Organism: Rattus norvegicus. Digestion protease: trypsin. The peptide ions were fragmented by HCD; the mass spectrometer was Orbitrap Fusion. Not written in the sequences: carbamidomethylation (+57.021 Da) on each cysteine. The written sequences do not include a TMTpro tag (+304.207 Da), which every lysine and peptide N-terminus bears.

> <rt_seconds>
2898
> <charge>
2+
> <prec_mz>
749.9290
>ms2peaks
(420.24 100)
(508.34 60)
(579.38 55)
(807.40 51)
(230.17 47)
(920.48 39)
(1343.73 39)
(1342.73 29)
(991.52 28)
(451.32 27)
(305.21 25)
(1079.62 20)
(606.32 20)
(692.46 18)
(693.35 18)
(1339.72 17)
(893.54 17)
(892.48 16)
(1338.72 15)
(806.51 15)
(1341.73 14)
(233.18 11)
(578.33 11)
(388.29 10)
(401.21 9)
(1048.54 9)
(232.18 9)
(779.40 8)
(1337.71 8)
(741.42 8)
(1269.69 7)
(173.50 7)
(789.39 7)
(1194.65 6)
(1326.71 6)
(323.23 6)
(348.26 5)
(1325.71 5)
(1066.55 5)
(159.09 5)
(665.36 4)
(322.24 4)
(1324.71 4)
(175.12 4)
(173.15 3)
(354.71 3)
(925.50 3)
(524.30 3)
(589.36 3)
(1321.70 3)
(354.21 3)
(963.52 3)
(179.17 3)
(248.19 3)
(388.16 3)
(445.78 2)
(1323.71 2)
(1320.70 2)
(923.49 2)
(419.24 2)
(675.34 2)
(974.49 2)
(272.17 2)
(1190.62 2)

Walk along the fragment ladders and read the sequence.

Since the precursor at m/z 749.9290 has charge 2+, its neutral mass is 1497.843 Da.

y series read C-terminus first; origin at water plus a proton (19.018):
y1 451.32: +432.30 = K(+304.21)
y2 508.34: +57.02 = G
y3 579.38: +71.04 = A
y4 692.46: +113.08 = L/I
y5 806.51: +114.05 = N
y6 893.54: +87.03 = S
y7 1079.62: +186.08 = W
From the last y ion to the whole peptide (MH+): 419.23 = D with the terminal +304.21

The b ladder begins at 1.007 (a proton) and is read from the N-terminus:
b1 420.24: +419.23 = D with the terminal +304.21
b2 606.32: +186.08 = W
b3 693.35: +87.03 = S
b4 807.40: +114.05 = N
b5 920.48: +113.08 = L/I
b6 991.52: +71.04 = A
b7 1048.54: +57.02 = G
The whole peptide (MH+ - H2O) lies 432.30 above the last b ion, matching K(+304.21)

DWSNLAGK is the matched peptide, and its calculated mass is 1497.844 Da. The mass differences alone cannot distinguish L from I.

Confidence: 0.99
Assignments: Imm-W 159.09; cleaved tag 305.21; int(WSN) 388.16; b1 420.24; y1 451.32; y2 508.34; a2 578.33; y3 579.38; b2 606.32; a3 665.36; b3-18 675.34; y4 692.46; b3 693.35; precursor-17^2 741.42; a4 779.40; b4-18 789.39; y5 806.51; b4 807.40; a5 892.48; y6 893.54; b5 920.48; a6 963.52; b6-17 974.49; b6 991.52; b7 1048.54; y7 1079.62